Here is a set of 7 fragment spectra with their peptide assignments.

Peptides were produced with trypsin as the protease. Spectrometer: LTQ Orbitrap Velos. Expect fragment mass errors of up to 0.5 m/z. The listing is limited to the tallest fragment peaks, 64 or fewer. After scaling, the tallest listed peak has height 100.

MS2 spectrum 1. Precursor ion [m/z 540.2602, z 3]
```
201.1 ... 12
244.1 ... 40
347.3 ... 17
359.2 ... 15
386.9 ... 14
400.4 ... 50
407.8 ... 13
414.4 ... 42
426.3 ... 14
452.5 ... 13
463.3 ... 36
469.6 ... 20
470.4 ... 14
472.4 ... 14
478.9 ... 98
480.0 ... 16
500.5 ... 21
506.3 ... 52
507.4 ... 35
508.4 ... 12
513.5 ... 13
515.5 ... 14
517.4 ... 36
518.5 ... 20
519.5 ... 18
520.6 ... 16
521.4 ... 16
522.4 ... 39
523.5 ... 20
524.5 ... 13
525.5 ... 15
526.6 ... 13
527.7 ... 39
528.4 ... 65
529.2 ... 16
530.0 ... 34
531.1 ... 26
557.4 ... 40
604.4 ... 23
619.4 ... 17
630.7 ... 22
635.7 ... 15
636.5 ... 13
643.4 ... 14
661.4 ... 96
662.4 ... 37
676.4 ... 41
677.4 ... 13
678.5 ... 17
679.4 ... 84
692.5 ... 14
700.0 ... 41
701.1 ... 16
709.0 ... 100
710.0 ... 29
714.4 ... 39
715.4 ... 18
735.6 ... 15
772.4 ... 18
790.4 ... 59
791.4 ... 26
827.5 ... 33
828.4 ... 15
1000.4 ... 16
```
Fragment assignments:
  244.1 y2
  359.2 y3
  506.3 y4
  619.4 y5
  676.4 y6
  528.4 b5
  407.8 b9++
  472.4 b10++
  1000.4 b11
  557.4 b12++
  463.3 b10-H2O++
  679.4 b14-H2O++
  201.1 a2
  677.4 y6 isotope
Peptide candidates:
1. MPEGLAGGTEGIFDPK: good
Mods: none
Precursor error: -7.5 ppm
Matched intensity: 25%
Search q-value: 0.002
Neutral mass: 1617.759 Da

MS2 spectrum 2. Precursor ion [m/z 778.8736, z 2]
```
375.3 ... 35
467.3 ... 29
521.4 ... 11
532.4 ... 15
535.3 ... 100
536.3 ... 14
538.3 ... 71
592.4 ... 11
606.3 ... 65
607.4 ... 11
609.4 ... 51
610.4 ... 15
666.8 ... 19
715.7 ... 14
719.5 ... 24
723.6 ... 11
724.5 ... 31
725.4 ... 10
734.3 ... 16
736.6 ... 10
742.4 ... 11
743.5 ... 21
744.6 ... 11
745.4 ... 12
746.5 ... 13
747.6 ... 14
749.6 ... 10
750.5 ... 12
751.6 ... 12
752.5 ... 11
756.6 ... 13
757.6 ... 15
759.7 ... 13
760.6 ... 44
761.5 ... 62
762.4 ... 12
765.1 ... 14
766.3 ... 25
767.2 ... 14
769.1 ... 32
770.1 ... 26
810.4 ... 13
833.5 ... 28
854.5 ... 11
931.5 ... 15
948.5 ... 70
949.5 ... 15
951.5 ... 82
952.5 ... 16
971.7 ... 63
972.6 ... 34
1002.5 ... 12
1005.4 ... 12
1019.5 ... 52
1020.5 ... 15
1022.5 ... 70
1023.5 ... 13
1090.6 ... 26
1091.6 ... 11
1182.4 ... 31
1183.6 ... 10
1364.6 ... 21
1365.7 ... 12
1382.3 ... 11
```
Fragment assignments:
  375.3 y3
  535.3 y4
  606.3 y5
  719.5 y6
  833.5 y7
  948.5 y8
  1019.5 y9
  1090.6 y10
  723.6 y13++
  467.3 b4
  538.3 b5
  609.4 b6
  724.5 b7
  951.5 b9
  1022.5 b10
  1182.4 b11
  931.5 y8-NH3
  1002.5 y9-NH3
  592.4 b6-NH3
  1005.4 b10-NH3
  1364.6 b13-H2O
  810.4 a8
  536.3 y4 isotope
  607.4 y5 isotope
  610.4 b6 isotope
  725.4 b7 isotope
  949.5 y8 isotope
  952.5 b9 isotope
  1020.5 y9 isotope
  1023.5 b10 isotope
  1091.6 y10 isotope
  1183.6 b11 isotope
  1365.7 b13-H2O isotope
Peptide candidates:
1. [-17.0265]-QLNQAADNLAC[+57.0215]SLR: firm
Mods: cyclisation to pyroglutamate on the N-terminus and carbamidomethylation on C11
Precursor error: -5.5 ppm
Matched intensity: 63%
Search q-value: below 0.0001
Neutral mass: 1555.733 Da

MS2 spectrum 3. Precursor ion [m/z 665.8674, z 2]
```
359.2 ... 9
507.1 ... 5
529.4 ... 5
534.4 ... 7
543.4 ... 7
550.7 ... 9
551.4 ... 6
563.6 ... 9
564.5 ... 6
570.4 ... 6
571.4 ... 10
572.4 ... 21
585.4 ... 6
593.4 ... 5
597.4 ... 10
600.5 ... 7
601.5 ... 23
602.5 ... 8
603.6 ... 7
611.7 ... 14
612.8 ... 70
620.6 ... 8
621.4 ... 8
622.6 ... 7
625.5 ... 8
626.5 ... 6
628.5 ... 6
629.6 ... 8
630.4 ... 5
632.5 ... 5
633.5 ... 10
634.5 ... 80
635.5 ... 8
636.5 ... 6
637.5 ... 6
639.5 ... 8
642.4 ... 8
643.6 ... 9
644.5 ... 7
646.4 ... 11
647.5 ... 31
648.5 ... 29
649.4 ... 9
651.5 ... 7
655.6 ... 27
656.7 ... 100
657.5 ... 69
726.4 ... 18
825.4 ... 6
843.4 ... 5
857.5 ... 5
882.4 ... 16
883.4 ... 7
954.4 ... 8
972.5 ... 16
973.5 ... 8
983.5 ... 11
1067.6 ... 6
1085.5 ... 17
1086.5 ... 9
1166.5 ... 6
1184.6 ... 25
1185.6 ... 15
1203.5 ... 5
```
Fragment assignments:
  359.2 y3
  857.5 y7
  601.5 y11++
  843.4 b8
  972.5 b9
  1085.5 b10
  1184.6 b11
  825.4 b8-H2O
  954.4 b9-H2O
  1067.6 b10-H2O
  1166.5 b11-H2O
  726.4 b7-H2O or y6-NH3
  656.7 precursor-H2O++
  973.5 b9 isotope
  1086.5 b10 isotope
  1185.6 b11 isotope
Peptide candidates:
1. ETSGVNRVELVK: firm
Mods: none
Precursor error: -3.7 ppm
Matched intensity: 30%
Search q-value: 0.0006
Neutral mass: 1329.720 Da

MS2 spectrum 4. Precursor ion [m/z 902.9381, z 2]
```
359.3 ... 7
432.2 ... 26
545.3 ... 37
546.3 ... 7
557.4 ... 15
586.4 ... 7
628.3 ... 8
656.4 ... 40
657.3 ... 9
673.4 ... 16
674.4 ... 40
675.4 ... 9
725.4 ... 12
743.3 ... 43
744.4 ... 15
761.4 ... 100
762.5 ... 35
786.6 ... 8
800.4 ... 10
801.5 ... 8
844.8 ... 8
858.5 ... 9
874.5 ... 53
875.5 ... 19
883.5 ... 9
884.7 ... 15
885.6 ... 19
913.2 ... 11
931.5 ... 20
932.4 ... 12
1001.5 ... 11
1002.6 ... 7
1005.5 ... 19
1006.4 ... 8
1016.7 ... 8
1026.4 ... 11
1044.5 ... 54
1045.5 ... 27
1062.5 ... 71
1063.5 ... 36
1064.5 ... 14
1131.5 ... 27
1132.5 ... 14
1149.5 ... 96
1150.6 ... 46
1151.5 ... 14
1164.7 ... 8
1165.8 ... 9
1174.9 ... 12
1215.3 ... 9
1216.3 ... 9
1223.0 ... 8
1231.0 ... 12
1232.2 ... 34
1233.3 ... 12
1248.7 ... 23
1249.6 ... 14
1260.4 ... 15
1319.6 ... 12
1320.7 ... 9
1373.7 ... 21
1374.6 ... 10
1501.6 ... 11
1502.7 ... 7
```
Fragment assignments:
  432.2 y3
  545.3 y4
  674.4 y5
  761.4 y6
  874.5 y7
  1005.5 y8
  1062.5 y9
  1149.5 y10
  1248.7 y11
  1319.6 y12
  557.4 b6
  656.4 b7
  743.3 b8
  800.4 b9
  931.5 b10
  1044.5 b11
  1131.5 b12
  1373.7 b14
  725.4 b8-H2O
  628.3 a7
  546.3 y4 isotope
  675.4 y5 isotope
  762.5 y6 isotope
  875.5 y7 isotope
  932.4 b10 isotope
  1006.4 y8 isotope
  1063.5 y9 isotope
  1132.5 b12 isotope
  1150.6 y10 isotope
  1249.6 y11 isotope
  1320.7 y12 isotope
  1374.6 b14 isotope
Peptide candidates:
1. GEVAEAVSGMLSELQER: firm
Mods: none
Precursor error: -3.1 ppm
Matched intensity: 71%
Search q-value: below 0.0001
Neutral mass: 1803.862 Da

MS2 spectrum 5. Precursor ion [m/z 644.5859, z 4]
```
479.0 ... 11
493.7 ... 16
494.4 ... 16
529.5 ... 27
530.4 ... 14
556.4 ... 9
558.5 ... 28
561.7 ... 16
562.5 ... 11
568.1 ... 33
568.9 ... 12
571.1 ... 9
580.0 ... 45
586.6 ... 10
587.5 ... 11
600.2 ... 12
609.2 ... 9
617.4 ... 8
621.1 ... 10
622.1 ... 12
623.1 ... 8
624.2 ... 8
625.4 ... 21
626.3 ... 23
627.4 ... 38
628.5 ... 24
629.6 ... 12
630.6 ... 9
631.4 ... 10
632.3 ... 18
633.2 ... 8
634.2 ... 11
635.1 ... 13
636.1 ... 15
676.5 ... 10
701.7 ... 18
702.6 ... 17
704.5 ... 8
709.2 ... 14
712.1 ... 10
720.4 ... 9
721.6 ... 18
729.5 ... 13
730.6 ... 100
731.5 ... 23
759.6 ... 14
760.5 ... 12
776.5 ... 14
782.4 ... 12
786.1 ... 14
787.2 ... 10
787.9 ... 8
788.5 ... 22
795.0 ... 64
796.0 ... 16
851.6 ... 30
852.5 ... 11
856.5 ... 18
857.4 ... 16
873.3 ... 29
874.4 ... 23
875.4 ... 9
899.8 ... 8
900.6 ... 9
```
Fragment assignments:
  720.4 y7
  580.0 y11++
  730.6 y14++
  795.0 y15++
  851.6 y16++
  568.1 y16+++
  556.4 b5
  873.3 b8
Peptide candidates:
1. VINDNFGIIEGLMTTVHATTATQK via the M+1 peak: good
Mods: none
Matched intensity: 29%
Neutral mass: 2574.314 Da (M+1 peak)

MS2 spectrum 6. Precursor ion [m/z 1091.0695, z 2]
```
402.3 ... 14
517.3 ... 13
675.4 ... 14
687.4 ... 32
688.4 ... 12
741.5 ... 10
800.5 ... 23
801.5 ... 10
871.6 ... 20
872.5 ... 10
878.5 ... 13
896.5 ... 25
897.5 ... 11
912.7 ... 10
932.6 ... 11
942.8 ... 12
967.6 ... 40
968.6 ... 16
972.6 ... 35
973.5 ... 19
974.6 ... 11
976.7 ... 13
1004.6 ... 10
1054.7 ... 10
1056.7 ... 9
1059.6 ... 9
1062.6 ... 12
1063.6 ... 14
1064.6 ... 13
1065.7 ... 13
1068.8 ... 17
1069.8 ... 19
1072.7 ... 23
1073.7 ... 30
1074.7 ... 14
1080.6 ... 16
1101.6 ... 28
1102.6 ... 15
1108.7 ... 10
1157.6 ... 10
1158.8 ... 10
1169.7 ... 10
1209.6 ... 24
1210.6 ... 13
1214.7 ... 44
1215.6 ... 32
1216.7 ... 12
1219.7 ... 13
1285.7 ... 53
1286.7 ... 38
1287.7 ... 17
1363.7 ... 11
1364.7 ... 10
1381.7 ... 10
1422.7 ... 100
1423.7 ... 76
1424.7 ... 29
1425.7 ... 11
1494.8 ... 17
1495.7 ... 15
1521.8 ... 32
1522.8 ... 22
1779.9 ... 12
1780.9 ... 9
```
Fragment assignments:
  402.3 y3
  517.3 y4
  687.4 y6
  800.5 y7
  871.6 y8
  972.6 y9
  1101.6 y10
  1214.7 y11
  1285.7 y12
  1422.7 y13
  1521.8 y14
  976.7 y18++
  896.5 b8
  967.6 b9
  1080.6 b10
  1209.6 b11
  1381.7 b13
  1494.8 b14
  1779.9 b17
  741.5 b7-H2O
  878.5 b8-H2O
  1062.6 b10-H2O
  1063.6 b10-NH3
  1363.7 b13-H2O
  688.4 y6 isotope
  801.5 y7 isotope
  872.5 y8 isotope
  897.5 b8 isotope
  968.6 b9 isotope
  973.5 y9 isotope
  1102.6 y10 isotope
  1210.6 b11 isotope
  1215.6 y11 isotope
  1286.7 y12 isotope
  1423.7 y13 isotope
  1495.7 b14 isotope
  1522.8 y14 isotope
  1780.9 b17 isotope
Peptide candidates:
1. TQESTLVHALETALGIDQVR: firm
Mods: none
Precursor error: -8.8 ppm
Matched intensity: 72%
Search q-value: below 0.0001
Neutral mass: 2180.124 Da

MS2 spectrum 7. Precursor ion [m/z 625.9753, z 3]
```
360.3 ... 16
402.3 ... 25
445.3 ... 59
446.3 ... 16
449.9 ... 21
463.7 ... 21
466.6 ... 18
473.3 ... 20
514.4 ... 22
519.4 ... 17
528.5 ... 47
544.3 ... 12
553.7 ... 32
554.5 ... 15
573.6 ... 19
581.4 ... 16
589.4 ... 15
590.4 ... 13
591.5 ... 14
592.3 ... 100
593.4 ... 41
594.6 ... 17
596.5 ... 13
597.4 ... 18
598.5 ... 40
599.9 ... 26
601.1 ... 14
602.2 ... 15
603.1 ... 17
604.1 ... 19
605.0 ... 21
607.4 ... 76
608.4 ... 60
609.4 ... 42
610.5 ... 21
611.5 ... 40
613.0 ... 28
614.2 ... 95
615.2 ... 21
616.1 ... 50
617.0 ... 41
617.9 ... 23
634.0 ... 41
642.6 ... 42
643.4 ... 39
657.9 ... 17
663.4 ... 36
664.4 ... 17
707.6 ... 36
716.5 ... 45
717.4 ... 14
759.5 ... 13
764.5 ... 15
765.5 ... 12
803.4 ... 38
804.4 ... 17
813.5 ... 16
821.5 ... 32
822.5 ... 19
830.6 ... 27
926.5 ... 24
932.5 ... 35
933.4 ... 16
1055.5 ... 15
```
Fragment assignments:
  445.3 y4
  592.3 y5
  663.4 y6
  764.5 y7
  821.5 y8
  597.4 b5
  813.5 b7
  926.5 b8
  463.7 b8++
  1055.5 b9
  528.5 b9++
  607.4 b11++
  716.5 b13++
  519.4 b9-H2O++
  446.3 y4 isotope
  593.4 y5 isotope
  664.4 y6 isotope
  822.5 y8 isotope
Peptide candidates:
1. AQHFIDTLEGTAFPNSK: firm
Mods: none
Precursor error: -6.5 ppm
Matched intensity: 34%
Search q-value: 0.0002
Neutral mass: 1874.904 Da